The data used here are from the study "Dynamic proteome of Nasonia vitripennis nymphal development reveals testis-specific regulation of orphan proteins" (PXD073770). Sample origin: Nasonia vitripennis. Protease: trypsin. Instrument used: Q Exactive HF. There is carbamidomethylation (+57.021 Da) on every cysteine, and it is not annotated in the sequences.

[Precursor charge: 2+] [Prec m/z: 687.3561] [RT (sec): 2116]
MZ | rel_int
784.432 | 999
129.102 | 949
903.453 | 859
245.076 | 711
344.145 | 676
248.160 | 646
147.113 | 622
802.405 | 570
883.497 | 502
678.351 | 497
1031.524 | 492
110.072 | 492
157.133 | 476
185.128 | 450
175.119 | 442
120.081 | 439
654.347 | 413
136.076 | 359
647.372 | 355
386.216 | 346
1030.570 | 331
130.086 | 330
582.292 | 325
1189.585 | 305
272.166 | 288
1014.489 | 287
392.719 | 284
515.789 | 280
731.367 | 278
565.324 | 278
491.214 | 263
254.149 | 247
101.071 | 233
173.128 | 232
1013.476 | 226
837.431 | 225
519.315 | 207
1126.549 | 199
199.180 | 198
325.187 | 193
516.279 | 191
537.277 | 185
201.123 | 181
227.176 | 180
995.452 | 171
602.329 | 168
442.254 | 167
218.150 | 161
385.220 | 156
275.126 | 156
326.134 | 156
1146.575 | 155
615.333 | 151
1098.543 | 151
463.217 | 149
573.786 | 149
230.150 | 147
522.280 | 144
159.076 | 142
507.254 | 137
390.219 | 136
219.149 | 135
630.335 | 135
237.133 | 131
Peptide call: EDVFVHQSAITK
Match probability: 99%
Precursor mass error: -0.8 ppm
Matched intensity: 57%
Backbone bonds with an ion: 9 of 11
Observed mass: 1372.698 Da
Stretches of unproven order: E1-D2, S8-A9
Ions assigned: 101.07: Q immonium | 110.07: H immonium | 120.08: F immonium | 129.10: y1-18 | 130.09: y1-17 | 147.11: y1 | 157.13: internal AI-28 | 159.08: internal SA | 185.13: internal AI | 230.15: y2-18 | 237.13: internal VH | 245.08: b2 | 248.16: y2 | 326.13: b3-18 | 344.15: b3 | 392.72: y7(2+) | 442.25: y8(2+) | 463.22: a4 | 491.21: b4 | 515.79: y9(2+) | 519.32: y5 | 565.32: y10(2+) | 647.37: y6 | 678.35: precursor-18(2+) | 784.43: y7 | 883.50: y8 | 995.45: b9-18 | 1013.48: b9 | 1030.57: y9 | 1126.55: b10